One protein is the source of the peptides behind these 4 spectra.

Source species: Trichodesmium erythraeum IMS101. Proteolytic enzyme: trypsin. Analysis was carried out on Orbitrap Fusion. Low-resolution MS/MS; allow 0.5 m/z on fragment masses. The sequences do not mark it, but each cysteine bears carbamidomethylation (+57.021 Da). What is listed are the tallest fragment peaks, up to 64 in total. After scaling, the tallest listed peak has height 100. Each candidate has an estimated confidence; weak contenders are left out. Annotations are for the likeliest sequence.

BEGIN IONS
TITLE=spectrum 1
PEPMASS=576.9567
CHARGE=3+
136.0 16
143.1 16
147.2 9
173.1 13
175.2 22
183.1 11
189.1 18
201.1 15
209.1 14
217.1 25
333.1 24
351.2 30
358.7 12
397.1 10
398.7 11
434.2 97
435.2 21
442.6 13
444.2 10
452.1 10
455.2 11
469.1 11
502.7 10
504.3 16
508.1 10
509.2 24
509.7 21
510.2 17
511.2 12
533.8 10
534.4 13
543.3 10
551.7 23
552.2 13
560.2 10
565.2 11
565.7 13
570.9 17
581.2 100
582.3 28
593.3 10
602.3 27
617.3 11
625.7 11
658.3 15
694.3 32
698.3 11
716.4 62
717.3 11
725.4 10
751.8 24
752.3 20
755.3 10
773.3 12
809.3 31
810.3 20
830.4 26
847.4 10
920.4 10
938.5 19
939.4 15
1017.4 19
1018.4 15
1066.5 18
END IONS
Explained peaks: 175.2 -> y1; 209.1 -> b2-H2O; 333.1 -> y3; 397.1 -> b4; 434.2 -> y4; 435.2 -> y4 M+1; 509.2 -> b9-H2O 2+ or b5-NH3; 533.8 -> y9 2+; 565.7 -> b10-H2O 2+; 581.2 -> y5; 582.3 -> y5 M+1; 602.3 -> y10 2+; 694.3 -> y6; 751.8 -> y13 2+; 773.3 -> b7-H2O; 809.3 -> y7; 810.3 -> y7 M+1; 920.4 -> b8; 938.5 -> y8; 1017.4 -> b9-H2O; 1018.4 -> b9-H2O M+1; 1066.5 -> y9
What it could be:
#1 EPGLEHKEDLFTASR [99%]

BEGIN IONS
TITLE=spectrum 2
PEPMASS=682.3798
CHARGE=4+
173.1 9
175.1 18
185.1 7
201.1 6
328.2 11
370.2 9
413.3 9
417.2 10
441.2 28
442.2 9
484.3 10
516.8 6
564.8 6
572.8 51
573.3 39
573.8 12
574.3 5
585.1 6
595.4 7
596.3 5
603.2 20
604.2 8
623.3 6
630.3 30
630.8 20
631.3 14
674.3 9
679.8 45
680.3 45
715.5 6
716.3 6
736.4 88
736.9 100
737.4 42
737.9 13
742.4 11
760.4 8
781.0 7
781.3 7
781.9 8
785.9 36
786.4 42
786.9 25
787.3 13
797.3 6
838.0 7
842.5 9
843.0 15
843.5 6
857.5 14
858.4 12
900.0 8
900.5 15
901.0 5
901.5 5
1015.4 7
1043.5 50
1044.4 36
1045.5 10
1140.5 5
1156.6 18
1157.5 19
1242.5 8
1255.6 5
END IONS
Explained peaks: 175.1 -> y1; 370.2 -> b4; 413.3 -> a5; 441.2 -> b5; 442.2 -> b5 M+1; 484.3 -> y4; 572.8 -> y9 2+; 595.4 -> b7; 623.3 -> y5-NH3; 630.3 -> y10 2+; 679.8 -> y11 2+; 736.9 -> y12 2+; 742.4 -> b8; 785.9 -> y13 2+; 843.0 -> y14 2+; 857.5 -> b9; 900.0 -> y15 2+; 1043.5 -> b11; 1044.4 -> b11 M+1; 1156.6 -> b12; 1242.5 -> y10-NH3; 1255.6 -> b13
What it could be:
#1 KGAIAPGFDADLVLVDLNNYRPVLR [99%]

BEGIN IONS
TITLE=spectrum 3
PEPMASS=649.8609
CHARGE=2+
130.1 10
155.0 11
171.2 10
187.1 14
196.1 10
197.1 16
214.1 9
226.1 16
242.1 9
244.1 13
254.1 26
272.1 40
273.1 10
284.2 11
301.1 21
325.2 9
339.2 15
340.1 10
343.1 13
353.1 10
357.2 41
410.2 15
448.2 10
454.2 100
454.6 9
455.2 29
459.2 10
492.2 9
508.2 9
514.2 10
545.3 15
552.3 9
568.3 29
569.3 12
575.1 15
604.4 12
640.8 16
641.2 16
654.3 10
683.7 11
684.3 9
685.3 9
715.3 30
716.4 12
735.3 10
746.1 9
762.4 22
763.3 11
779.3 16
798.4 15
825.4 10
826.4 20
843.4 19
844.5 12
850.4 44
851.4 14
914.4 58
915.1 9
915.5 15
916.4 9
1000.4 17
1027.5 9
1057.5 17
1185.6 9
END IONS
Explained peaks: 171.2 -> b2; 242.1 -> y2-H2O; 244.1 -> a3; 254.1 -> b3-H2O; 272.1 -> b3; 339.2 -> y3-H2O; 357.2 -> y3; 454.2 -> y4; 514.2 -> y9 2+; 568.3 -> y5; 569.3 -> y5 M+1; 640.8 -> precursor-H2O 2+; 715.3 -> y6; 716.4 -> y6 M+1; 826.4 -> y7-NH3; 843.4 -> y7; 844.5 -> y7 M+1; 914.4 -> y8; 1027.5 -> y9; 1185.6 -> y11
What it could be:
#1 IGTLAQM(+15.99)NPPLK [99%]

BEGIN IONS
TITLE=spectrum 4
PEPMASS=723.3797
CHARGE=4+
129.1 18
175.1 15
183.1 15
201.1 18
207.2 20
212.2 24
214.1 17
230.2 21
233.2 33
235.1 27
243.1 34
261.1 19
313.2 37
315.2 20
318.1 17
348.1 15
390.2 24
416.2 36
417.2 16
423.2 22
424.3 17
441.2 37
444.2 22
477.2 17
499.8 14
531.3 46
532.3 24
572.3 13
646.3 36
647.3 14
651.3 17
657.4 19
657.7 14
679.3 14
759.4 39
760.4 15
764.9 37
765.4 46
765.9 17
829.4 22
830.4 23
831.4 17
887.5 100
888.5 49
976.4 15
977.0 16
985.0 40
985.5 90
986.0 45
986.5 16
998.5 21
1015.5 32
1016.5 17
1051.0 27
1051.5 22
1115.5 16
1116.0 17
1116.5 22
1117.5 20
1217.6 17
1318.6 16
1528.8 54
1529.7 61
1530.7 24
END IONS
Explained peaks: 175.1 -> y1; 214.1 -> b3; 315.2 -> b4; 416.2 -> y3; 444.2 -> y8 2+; 531.3 -> y4; 646.3 -> y5; 647.3 -> y5 M+1; 657.4 -> y18 3+; 759.4 -> y6; 760.4 -> y6 M+1; 765.4 -> y14 2+; 829.4 -> y15 2+; 830.4 -> y7; 887.5 -> y8; 888.5 -> y8 M+1; 985.5 -> y18 2+; 998.5 -> y9-NH3; 1015.5 -> y9; 1016.5 -> y9 M+1; 1051.0 -> y19 2+; 1115.5 -> y20 2+ or b11-H2O; 1116.5 -> y10; 1117.5 -> y10 M+1; 1217.6 -> y11; 1318.6 -> y12; 1528.8 -> y14; 1529.7 -> y14 M+1
What it could be:
#1 GGVTSFLEMPNTKPLTTTQGALDDKLR [99%]

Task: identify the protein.
Dihydroorotase, multifunctional complex type (Tery_2177, Q113B6).

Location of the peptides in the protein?
EPGLEHKEDLFTASR (70-84), GGVTSFLEMPNTKPLTTTQGALDDKLR (89-115), IGTLAQMNPPLK (272-283), KGAIAPGFDADLVLVDLNNYRPVLR (367-391).

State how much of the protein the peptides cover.
The coverage comes to 79 of 443 residues, or 18%.